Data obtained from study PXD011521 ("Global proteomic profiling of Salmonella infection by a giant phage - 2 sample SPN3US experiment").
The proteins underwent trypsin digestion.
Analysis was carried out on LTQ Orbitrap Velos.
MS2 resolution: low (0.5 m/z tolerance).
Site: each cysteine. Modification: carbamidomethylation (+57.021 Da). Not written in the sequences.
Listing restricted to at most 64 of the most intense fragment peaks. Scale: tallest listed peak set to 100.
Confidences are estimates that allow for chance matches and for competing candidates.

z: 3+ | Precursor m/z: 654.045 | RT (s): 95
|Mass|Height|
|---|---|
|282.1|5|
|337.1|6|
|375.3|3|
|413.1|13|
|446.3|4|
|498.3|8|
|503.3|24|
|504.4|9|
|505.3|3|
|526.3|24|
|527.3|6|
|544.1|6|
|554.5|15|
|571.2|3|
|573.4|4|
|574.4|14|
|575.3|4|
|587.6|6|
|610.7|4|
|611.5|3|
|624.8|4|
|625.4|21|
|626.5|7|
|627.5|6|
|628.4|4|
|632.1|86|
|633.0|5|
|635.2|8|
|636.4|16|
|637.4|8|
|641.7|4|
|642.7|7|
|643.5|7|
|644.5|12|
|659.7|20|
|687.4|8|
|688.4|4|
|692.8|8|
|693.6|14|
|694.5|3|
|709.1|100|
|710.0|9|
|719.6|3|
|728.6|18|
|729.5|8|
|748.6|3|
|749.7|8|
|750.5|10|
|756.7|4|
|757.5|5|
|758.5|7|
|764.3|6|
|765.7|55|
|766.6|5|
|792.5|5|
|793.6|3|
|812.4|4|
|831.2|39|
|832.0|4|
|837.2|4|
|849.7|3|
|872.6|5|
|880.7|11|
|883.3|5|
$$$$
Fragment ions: 659.7 y11++; 709.1 y12++ +V; 765.7 y13++ +I; 831.2 y14++ +M; 880.7 y15++ +V; 544.1 b5+; 413.1 b4-H2O+; 526.3 b5-H2O+; 625.4 b6-H2O+; 554.5 y9++ or y14+++; 527.3 b5-H2O+ isotope; 626.5 b6-H2O+ isotope
First choice: EAVMIVPIVDEHLILIR
Assignment confidence: 99%
Modified residues: none | Bond coverage: 5 of 16